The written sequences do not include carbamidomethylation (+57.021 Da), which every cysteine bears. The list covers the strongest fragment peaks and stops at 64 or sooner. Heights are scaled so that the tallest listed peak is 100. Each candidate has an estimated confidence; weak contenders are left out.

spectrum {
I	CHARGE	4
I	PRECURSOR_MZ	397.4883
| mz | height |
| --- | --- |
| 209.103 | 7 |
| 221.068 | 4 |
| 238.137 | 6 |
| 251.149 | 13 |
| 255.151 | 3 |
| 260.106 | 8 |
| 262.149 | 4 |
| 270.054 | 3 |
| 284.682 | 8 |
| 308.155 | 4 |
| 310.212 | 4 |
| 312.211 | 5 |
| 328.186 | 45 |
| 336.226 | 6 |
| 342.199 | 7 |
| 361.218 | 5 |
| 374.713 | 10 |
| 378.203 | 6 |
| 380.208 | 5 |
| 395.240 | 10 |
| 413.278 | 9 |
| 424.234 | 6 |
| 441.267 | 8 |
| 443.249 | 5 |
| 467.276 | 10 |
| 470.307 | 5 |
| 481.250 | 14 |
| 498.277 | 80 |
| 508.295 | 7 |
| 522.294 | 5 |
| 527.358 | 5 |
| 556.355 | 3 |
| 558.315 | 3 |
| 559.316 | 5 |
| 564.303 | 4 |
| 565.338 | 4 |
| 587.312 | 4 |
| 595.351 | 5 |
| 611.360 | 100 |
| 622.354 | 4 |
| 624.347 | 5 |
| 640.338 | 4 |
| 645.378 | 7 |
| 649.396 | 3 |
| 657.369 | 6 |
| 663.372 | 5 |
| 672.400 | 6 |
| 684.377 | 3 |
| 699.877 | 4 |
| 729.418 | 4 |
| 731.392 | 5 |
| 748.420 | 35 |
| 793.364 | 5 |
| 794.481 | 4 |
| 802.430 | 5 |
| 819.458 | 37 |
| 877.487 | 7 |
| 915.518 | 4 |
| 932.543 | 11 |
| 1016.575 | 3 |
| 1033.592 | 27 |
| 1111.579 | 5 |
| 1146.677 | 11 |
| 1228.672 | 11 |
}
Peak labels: int(AH) at 209.103; int(HL) at 251.149; y2+ at 262.149; b3+ at 328.186; int(DLL) at 342.199; y3+ at 361.218; y6++ at 374.713; a4+ at 413.278; b4+ at 441.267; int(DLLT) at 443.249; y4-NH3+ at 481.250; y4+ at 498.277; y9-H2O++ at 508.295; y5+ at 611.360; y6-NH3+ at 731.392; y6+ at 748.420; y7-NH3+ at 802.430; y7+ at 819.458; y8-NH3+ at 915.518; y8+ at 932.543; y9+ at 1033.592; y10+ at 1146.677
Candidates:
- LVDLLTLAHLHVSR | confident
Molecular formula: C72H123N21O19 | Precursor error: -4.0 ppm | Matched intensity: 67% | Bond coverage: 10 of 13 | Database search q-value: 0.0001 | Protein: DnaJ heat shock protein family (Hsp40) member C13 (Dnajc13, D4AFX7) | Protein positions: 944-957 | Specificity: one end was not made by the enzyme | Order not shown by the fragments: L1-D3, S13-R14

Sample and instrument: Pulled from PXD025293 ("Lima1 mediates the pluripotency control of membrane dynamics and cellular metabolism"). The sample was obtained from Mus musculus. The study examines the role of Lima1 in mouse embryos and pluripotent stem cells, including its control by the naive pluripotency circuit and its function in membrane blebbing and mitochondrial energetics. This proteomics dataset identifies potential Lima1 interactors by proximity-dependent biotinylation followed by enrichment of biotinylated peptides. Proximity-biotinylated lysates (1 mg) digested with LysC/trypsin; biotinylated peptides enriched with anti-biotin antibody beads; C18 Stage tips; nanoElute C18 90 min gradient; timsTOF Pro positive mode PASEF. The sample: treatment: proximity-dependent biotinylation of Lima1 interactors; extract: anti-biotin antibody enrichment of biotinylated peptides. Protease used: trypsin. MS instrument: timsTOF Pro. Fragments with a clear isotope pattern were recalculated as singly charged ions.